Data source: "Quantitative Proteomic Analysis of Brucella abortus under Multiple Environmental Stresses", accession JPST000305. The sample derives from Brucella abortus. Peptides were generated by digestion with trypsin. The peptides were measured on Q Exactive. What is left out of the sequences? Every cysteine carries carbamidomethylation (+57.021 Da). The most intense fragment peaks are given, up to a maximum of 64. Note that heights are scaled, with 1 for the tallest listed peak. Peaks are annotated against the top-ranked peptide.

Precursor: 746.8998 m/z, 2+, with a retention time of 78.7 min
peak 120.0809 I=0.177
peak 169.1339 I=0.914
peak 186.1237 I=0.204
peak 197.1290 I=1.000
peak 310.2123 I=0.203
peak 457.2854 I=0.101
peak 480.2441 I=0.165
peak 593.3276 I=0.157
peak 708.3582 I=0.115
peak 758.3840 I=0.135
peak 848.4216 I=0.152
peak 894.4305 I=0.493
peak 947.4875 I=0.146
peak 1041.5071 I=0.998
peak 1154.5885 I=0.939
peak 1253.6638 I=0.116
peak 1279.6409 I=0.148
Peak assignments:
ion	m/z
internal PV	197.13
y8+	1041.51
y9+	1154.59
internal PV-CO	169.13
y7+	894.43
internal PVI	310.21
imm(F)	120.08
y4+	480.24
y5+	593.33
internal PVIFWD	758.38
y10+	1253.66
y6+	708.36
Best candidate: AAPVIFWDIFGEK (prob. 0.99)
PTMs: none | Chemical formula: C74H105N15O18 | Calculated mass: 1491.7762 Da | Precursor error: +5.9 ppm | Protein: Helicase HerA-like C-terminal domain-containing protein (BruAb1_0585, Q57EH1) | Residues: 100-112 | Organism: Brucella abortus | Precursor neutral mass: 1491.785 Da